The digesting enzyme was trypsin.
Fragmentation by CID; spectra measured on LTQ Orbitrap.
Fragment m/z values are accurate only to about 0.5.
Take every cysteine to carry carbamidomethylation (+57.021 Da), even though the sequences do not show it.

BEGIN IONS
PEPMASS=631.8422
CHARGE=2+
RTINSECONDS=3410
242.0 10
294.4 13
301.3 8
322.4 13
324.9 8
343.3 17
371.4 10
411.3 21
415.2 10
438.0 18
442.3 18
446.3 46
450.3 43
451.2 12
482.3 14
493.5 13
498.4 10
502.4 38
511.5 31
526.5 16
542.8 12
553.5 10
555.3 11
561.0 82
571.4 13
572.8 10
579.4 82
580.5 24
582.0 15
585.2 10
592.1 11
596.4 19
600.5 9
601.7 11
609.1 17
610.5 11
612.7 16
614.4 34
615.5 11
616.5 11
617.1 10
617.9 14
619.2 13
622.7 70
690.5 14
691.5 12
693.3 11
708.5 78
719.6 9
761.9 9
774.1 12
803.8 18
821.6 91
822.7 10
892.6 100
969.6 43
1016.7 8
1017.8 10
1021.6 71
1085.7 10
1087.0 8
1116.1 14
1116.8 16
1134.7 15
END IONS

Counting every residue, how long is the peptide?
Peptide length = 11 residues.

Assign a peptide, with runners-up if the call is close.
{"AAVEALEERFK": "99%"}

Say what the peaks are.
y2 at 294.4; a4 at 343.3; b4 at 371.4; y6++ at 411.3; b5 at 442.3; y3 at 450.3; y3 isotope at 451.2; y8++ at 511.5; b6 at 555.3; y9++ at 561.0; y4 at 579.4; y4 isotope at 580.5; y10++ at 596.4; prec-H2O++ at 622.7; y5-H2O at 690.5; y5 at 708.5; y6 at 821.6; y6 isotope at 822.7; y7 at 892.6; b9 at 969.6; y8 at 1021.6